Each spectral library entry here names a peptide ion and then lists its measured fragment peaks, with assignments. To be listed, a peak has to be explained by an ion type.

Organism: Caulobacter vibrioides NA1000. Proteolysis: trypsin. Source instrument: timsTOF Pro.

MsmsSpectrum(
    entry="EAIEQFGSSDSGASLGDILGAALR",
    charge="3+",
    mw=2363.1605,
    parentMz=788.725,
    mz_values=[296.158, 314.172, 359.240, 373.172, 425.202, 430.276, 443.213, 487.298, 571.273, 600.382, 700.335, 713.467, 828.491, 862.397, 885.516, 998.602, 1085.632, 1151.487, 1190.495, 1208.507, 1348.564, 1793.900],
    intensity_values=[6, 11, 11, 9, 6, 15, 12, 100, 18, 86, 8, 24, 43, 9, 98, 12, 21, 7, 8, 15, 17, 5],
    assignment=["b3-H2O", "b3", "y3", "int(SLGD)", "b4-H2O", "y4", "b4", "y5", "b5", "y6", "b6-H2O", "y7", "y8", "b8", "y9", "y10", "y11", "b11", "b12-H2O", "b12", "b14-H2O", "y19"]
)
Estimated confidence: almost certain, 99%

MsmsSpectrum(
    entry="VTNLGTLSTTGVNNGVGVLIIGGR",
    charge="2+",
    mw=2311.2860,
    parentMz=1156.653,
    mz_values=[289.160, 402.245, 515.333, 586.318, 628.416, 654.383, 681.384, 699.403, 768.421, 769.406, 784.502, 786.431, 940.594, 970.510, 1054.631, 1126.612, 1168.682, 1324.771, 1613.893, 1981.085, 1998.140, 2112.173, 2312.296],
    intensity_values=[10, 9, 7, 2, 8, 2, 7, 7, 1, 2, 11, 2, 2, 3, 2, 3, 5, 3, 3, 3, 2, 2, 100],
    assignment=["y3", "y4", "y5", "b6", "y6", "y14-NH3 2+", "b7-H2O", "b7", "b8-H2O", "b8-NH3", "y8", "b8", "y10", "b10-H2O", "y11", "b12-H2O", "y12", "y14", "y17", "y21-NH3", "y21", "y22", "parent"]
)
Estimated confidence: almost certain, 99%

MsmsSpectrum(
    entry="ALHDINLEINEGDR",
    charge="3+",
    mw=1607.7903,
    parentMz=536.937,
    mz_values=[332.674, 347.169, 389.220, 476.209, 522.306, 532.290, 550.295, 573.222, 590.255, 647.314, 664.344, 686.317, 703.338, 777.430, 814.361, 832.377, 906.469],
    intensity_values=[5, 5, 7, 19, 6, 6, 29, 7, 100, 8, 56, 10, 70, 23, 27, 7, 33],
    assignment=["b6 2+", "y3", "b7 2+", "y4", "a5", "b5-H2O", "b5", "y5-NH3", "y5", "b6-NH3", "b6", "y6-NH3", "y6", "b7", "y7-H2O", "y7", "b8"]
)
Estimated confidence: almost certain, 99%

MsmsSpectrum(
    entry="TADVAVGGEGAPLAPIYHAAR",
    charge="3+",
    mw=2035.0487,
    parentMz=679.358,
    mz_values=[288.117, 357.176, 359.194, 369.175, 387.185, 430.231, 440.212, 458.225, 539.284, 557.290, 590.331, 614.324, 617.317, 618.846, 730.399, 825.449, 825.943, 874.973, 898.494, 1108.627, 1422.754, 1479.767, 1578.840, 1863.972],
    intensity_values=[42, 6, 10, 14, 14, 9, 14, 41, 10, 15, 9, 6, 18, 7, 7, 9, 10, 7, 40, 100, 12, 57, 17, 15],
    assignment=["b3", "int(ADVA)", "a4", "b4-H2O", "b4", "a5", "b5-H2O", "b5", "b6-H2O", "b6", "y11 2+", "b7", "y5", "y12 2+", "y6", "y17 2+", "y17 2+ M+1", "y18 2+", "y8", "y10", "y14", "y15", "y16", "y19"]
)
Estimated confidence: almost certain, 99%